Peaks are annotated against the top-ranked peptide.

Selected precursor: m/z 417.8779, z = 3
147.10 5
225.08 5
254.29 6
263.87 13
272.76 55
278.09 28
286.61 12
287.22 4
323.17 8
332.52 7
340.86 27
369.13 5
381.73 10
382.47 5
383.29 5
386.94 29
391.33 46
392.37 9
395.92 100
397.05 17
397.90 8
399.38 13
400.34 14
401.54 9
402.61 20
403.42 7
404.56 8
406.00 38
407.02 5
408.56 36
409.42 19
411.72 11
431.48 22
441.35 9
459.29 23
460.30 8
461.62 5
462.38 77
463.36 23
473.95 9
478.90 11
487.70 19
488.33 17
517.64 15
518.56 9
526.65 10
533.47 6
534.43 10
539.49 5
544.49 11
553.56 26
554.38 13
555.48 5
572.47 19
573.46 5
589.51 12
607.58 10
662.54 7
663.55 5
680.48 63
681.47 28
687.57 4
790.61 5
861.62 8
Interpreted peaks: y1 = 147.10, y3 = 391.33, y4 = 462.38, y5 = 680.48, y5++ = 340.86, b2 = 225.08, b4 = 459.29, b5 = 572.47, b5++ = 286.61, b6++ = 395.92, b7 = 861.62, b7++ = 431.48, b8++ = 487.70, b9++ = 553.56, b6-H2O++ = 386.94, b8-H2O++ = 478.90, b9-H2O++ = 544.49, y3 isotope = 392.37, b4 isotope = 460.30, y4 isotope = 463.36, b5 isotope = 573.46, y5 isotope = 681.47
Candidates: {"SHFSIW(diox)ALMK": 0.90}
Error: +0.1 ppm; Backbone bonds with an ion: 7 of 9; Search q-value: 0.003; Stretches of unproven order: S1-H2, F3-S4

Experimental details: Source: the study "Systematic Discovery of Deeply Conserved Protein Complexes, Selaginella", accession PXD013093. The sample under study is from Selaginella moellendorffii. Protease: trypsin. These spectra were measured on Orbitrap Fusion Lumos. The fragment scans are low resolution (about ±0.5 m/z).